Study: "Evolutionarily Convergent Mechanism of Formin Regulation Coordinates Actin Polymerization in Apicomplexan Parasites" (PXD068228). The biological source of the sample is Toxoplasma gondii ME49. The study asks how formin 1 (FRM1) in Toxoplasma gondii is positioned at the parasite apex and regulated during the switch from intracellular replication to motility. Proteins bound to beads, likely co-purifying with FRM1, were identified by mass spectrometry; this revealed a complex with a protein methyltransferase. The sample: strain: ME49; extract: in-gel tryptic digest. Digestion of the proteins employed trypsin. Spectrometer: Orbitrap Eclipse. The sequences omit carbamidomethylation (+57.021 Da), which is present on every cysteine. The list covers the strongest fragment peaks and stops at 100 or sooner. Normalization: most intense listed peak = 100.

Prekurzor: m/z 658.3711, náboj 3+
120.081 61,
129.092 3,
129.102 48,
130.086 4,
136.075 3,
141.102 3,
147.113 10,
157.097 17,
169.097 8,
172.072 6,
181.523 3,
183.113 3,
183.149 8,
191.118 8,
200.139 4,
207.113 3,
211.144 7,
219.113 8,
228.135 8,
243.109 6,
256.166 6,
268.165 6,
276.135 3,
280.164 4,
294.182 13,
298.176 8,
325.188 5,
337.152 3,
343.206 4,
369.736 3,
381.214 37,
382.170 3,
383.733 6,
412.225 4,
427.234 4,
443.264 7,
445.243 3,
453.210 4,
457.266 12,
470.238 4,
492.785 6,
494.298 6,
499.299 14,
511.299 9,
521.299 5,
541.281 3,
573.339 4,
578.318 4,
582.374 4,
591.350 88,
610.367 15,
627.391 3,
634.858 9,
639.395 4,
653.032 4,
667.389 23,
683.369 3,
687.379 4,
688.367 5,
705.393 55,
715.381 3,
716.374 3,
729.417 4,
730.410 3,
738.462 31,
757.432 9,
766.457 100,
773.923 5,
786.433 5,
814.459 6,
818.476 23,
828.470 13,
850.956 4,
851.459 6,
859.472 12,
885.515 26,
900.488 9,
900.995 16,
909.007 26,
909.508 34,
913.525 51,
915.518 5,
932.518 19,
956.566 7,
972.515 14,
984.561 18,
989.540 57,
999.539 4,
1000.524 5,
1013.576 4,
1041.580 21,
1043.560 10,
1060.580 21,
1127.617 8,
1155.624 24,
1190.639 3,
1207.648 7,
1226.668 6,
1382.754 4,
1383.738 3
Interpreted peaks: immonium F at 120.08, a2 at 129.10, y1-17 at 130.09, PA-28 internal at 141.10, y1 at 147.11, b2 at 157.10, PA internal at 169.10, GN internal at 172.07, PI-28 internal at 183.15, FA-28 internal at 191.12, NL-28 internal at 200.14, PI internal at 211.14, FA internal at 219.11, NL internal at 228.14, AGN internal at 243.11, b3 at 256.17, PAV internal at 268.17, FAG internal at 276.14, PIS-18 internal at 280.16, y2 at 294.18, PIS internal at 298.18, b4-18 at 325.19, VSR internal at 343.21, y3 at 381.21, b8^2 at 383.73, PISF internal at 445.24, b9^2 at 457.27, b10^2 at 492.79, y4 at 494.30, b5 at 499.30, b11^2 at 521.30, y5-18 at 573.34, b12^2 at 578.32, y5 at 591.35, b13^2 at 634.86, a7 at 639.40, b7 at 667.39, b14-17^2 at 683.37, y6-18 at 687.38, y6-17 at 688.37, y6 at 705.39, a8 at 738.46, b8 at 766.46, y7 at 818.48, y16-17^2 at 850.96, y16-17^2 iso1 at 851.46, y16^2 at 859.47, y17-17^2 at 900.49, y17-17^2 iso1 at 901.00, y17^2 at 909.01, y17^2 iso1 at 909.51, b9 at 913.53, y8 at 932.52, a10 at 956.57, y9-17 at 972.52, b10 at 984.56, y9 at 989.54, b11 at 1041.58, y10-17 at 1043.56, y10 at 1060.58, b12 at 1155.62, y11 at 1207.65, b14 at 1382.75
Peptide matches:
* GVVSRPAVFAGNLNPISFK - 0.99
PTMs: none; Calculated mass: 1972.0894 Da; Error: +1.0 ppm; Matched intensity: 84%; Bonds covered: 15 of 18; Measured neutral mass: 1972.091 Da; Residues the ladder does not order: G1-V2, S4-R5, P6-A7